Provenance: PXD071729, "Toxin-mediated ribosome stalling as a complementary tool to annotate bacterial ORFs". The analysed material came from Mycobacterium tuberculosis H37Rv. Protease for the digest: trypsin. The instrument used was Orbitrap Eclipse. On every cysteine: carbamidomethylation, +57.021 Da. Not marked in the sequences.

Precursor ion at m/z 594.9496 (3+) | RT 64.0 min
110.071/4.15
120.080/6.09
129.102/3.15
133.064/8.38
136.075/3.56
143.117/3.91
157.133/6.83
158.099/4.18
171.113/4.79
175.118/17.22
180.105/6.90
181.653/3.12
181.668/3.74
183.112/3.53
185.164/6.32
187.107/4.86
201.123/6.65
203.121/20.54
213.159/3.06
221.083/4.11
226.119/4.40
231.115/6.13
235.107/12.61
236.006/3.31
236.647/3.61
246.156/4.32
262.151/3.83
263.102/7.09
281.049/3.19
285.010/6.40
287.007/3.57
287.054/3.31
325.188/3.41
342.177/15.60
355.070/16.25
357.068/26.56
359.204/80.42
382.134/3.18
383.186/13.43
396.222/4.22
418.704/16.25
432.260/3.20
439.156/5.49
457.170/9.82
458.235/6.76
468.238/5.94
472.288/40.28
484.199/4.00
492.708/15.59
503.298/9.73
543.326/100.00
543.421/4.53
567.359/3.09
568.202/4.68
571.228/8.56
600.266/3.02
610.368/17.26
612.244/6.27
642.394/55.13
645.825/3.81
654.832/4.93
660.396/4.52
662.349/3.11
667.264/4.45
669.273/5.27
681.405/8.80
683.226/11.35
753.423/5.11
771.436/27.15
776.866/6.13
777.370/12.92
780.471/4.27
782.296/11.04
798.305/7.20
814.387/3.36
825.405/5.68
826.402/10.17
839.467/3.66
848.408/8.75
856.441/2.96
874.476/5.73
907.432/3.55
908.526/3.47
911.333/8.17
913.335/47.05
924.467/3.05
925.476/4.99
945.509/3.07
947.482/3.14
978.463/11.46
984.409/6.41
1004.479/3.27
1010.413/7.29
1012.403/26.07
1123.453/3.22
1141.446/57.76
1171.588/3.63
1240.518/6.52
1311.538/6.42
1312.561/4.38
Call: MVDEHGEDVEVALPSR, firm, 99%
Modifications: none | Molecular formula: C74H119N21O28S | Theoretical neutral mass: 1781.8254 Da | Precursor mass error: +0.9 ppm | Matched intensity: 59% | Bond coverage: 14 of 15 | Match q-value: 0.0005 | Protein match: Translation initiation factor IF-2 (infB, P9WKK1) | Organism: Mycobacterium tuberculosis | Observed mass: 1781.827 Da | Order taken from the database: D3-E4
Ion assignments: 175.118 y1, 262.151 y2, 359.204 y3, 180.105 y3 2+, 472.288 y4, 236.647 y4 2+, 543.326 y5, 642.394 y6, 771.436 y7, 1171.588 y11, 654.832 y12 2+, 776.866 y14 2+, 826.402 y15 2+, 231.115 b2, 612.244 b5, 669.273 b6, 798.305 b7, 913.335 b8, 457.170 b8 2+, 1012.403 b9, 1141.446 b10, 571.228 b10 2+, 1240.518 b11, 1311.538 b12, 342.177 y3-NH3, 753.423 y7-H2O, 645.825 y12-H2O 2+, 203.121 a2, 984.409 a9, 143.117 internal VA-CO, 171.113 internal VA, 382.134 internal DEH, 439.156 internal DEHG, 110.071 imm(H)